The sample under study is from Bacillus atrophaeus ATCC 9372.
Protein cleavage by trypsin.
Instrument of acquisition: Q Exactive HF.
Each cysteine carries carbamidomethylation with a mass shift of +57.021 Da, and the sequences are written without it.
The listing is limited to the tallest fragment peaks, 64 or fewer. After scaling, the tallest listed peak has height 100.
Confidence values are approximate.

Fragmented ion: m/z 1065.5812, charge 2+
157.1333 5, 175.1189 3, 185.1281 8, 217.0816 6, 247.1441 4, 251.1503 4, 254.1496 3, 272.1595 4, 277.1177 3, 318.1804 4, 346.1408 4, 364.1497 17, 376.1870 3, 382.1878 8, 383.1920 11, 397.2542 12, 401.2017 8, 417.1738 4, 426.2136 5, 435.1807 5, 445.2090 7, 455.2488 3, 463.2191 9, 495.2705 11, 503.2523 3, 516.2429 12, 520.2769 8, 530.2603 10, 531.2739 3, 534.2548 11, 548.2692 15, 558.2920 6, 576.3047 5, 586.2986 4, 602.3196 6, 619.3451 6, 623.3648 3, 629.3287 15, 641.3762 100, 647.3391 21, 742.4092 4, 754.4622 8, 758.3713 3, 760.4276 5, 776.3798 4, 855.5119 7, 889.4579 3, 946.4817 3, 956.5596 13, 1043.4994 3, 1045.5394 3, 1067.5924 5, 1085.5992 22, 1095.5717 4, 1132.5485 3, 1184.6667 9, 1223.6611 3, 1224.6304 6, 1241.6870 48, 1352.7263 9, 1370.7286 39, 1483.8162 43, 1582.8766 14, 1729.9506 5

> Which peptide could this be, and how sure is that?
ALSEFVIEGVETTIPFHLK, 99%

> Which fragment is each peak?
397.2542 y3, 641.3762 y5, 754.4622 y6, 855.5119 y7, 956.5596 y8, 1085.5992 y9, 1184.6667 y10, 1241.6870 y11, 1370.7286 y12, 1483.8162 y13, 742.4092 y13++, 1582.8766 y14, 1729.9506 y15, 185.1281 b2, 272.1595 b3, 401.2017 b4, 548.2692 b5, 647.3391 b6, 760.4276 b7, 889.4579 b8, 946.4817 b9, 1067.5924 y9-H2O, 1223.6611 y11-H2O, 1352.7263 y12-H2O, 254.1496 b3-H2O, 383.1920 b4-H2O, 530.2603 b5-H2O, 629.3287 b6-H2O, 157.1333 a2, 520.2769 a5, 619.3451 a6, 217.0816 int(SE), 247.1441 int(FV), 251.1503 int(HL), 277.1177 int(EF), 346.1408 int(SEF-H2O), 364.1497 int(SEF), 376.1870 int(EFV), 382.1878 int(PFH), 463.2191 int(SEFV), 495.2705 int(IPFH)

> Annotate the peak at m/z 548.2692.
The signal at m/z 548.2692 is annotated b5: the first 5 residues (ALSEF), charge 1+.

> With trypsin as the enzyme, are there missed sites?
No, none.

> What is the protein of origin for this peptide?
Biotin carboxylase (BATR1942_10485, A0ABN3ZAQ7), residues 407 to 425.